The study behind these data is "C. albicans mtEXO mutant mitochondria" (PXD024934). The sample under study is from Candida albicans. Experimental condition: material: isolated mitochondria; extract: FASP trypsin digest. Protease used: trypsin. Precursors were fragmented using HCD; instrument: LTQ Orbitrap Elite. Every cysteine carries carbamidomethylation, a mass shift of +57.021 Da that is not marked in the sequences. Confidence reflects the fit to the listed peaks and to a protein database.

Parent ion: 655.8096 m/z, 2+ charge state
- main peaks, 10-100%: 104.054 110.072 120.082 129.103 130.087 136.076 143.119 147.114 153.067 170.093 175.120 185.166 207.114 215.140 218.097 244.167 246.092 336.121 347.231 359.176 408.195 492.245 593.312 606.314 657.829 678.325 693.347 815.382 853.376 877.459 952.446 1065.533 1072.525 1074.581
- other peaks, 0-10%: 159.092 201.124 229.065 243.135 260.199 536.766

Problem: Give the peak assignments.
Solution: y_1 +K 147.11, y_2 +L 260.20, y_3 +S 347.23, y_6 +GSD 606.31, y_7 +S 693.35, y_8 +C 853.38, y_9 +V 952.45, y_10 +I 1065.53, b_2 +NM 246.09, b_3 +I 359.18, y_1-H2O 129.10, y_1-NH3 130.09, b_2-NH3 229.07, a_2 218.10, SL internal 201.12, Imm-M 104.05

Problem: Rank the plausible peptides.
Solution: NMIVCSGSDSLK
Match confidence: 99%

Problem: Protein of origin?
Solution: ferric-chelate reductase (NADPH) (CAALFM_C700430WA, A0A1D8PQM2), residues 539 to 550.

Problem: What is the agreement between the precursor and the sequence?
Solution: Using the theoretical m/z of 655.8076, one obtains an error of +3.1 ppm.